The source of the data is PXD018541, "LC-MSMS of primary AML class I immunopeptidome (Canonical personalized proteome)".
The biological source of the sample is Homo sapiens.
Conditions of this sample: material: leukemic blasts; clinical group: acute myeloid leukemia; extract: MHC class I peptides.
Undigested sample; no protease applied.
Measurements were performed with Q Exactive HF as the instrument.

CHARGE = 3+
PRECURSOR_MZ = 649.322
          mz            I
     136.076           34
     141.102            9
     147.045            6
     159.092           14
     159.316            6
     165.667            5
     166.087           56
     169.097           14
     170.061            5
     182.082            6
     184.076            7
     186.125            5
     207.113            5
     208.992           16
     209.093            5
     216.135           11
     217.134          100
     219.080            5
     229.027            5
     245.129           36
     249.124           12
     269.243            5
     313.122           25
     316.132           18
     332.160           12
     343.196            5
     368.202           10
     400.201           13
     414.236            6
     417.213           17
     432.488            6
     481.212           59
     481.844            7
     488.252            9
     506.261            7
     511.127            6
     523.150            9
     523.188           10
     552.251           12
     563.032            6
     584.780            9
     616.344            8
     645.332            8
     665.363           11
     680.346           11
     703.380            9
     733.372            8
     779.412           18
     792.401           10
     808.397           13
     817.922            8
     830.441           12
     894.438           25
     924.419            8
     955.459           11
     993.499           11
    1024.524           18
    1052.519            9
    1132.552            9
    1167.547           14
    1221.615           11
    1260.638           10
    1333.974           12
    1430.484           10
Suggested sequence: PFSKKDWYDVKAPAM(ox)F
Confidence: secure, 99%
Monoisotopic mass: 1944.9444 Da | Explained intensity: 69% | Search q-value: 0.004 | Protein match: Small ribosomal subunit protein eS1 (RPS3A, P61247) | Species: Homo sapiens | Observed mass: 1944.944 Da
Peak assignments:
166.087 → y1
313.122 → y2
481.212 → y4
552.251 → y5
680.346 → y6
779.412 → y7
894.438 → y8
245.129 → b2
332.160 → b3
703.380 → b6
1052.519 → b8
1167.547 → b9
733.372 → b12++
249.124 → y2-CH4SO
417.213 → y4-CH4SO
488.252 → y5-CH4SO
616.344 → y6-CH4SO
830.441 → y8-CH4SO
993.499 → y9-CH4SO
217.134 → a2
1024.524 → a8
141.102 → int(AP-CO)
169.097 → int(AP)
216.135 → int(SK)
219.080 → int(AM(ox))
316.132 → int(PAM(ox))
343.196 → int(DVK)
414.236 → int(DVKA)
506.261 → int(YDVK)
136.076 → imm Y
159.092 → imm W